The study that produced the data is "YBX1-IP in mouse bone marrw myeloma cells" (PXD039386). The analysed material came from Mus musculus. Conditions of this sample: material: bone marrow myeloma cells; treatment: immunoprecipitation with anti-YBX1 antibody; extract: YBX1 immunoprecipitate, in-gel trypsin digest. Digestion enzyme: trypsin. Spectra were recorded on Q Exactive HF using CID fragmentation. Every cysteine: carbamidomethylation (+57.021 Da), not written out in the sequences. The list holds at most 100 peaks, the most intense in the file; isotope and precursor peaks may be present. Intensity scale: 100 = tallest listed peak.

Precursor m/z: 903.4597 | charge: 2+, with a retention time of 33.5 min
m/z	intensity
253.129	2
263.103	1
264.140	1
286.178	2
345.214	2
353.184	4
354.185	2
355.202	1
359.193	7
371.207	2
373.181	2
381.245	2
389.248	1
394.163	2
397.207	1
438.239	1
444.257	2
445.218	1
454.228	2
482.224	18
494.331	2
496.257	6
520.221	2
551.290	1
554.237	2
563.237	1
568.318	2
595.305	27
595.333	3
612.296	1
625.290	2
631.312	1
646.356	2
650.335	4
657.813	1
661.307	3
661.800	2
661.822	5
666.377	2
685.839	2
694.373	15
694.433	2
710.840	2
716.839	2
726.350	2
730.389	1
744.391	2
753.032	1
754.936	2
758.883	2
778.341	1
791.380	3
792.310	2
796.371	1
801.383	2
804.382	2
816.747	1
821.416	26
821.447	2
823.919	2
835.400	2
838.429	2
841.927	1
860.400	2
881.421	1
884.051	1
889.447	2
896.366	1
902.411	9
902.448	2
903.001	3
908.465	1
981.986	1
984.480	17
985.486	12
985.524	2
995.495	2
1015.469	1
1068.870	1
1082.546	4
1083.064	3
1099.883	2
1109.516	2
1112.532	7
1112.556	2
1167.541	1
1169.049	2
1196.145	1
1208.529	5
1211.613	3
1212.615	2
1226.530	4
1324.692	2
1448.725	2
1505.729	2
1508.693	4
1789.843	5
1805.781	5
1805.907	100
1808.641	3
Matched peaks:
- 359.193: y3
- 496.257: y4
- 625.290: y5
- 821.416: y7
- 984.480: y8
- 1112.532: y9
- 1211.613: y10
- 1324.692: y11
- 353.184: b3
- 482.224: b4
- 595.305: b5
- 694.373: b6
- 1082.546: b9
- 804.382: y7-NH3
- 454.228: a4
- 1805.907: parent
- 985.486: y8 iso1
- 1212.615: y10 iso1
Candidate sequences:
1. (-18.01)-ELQELVQYPVEHPDK (0.75)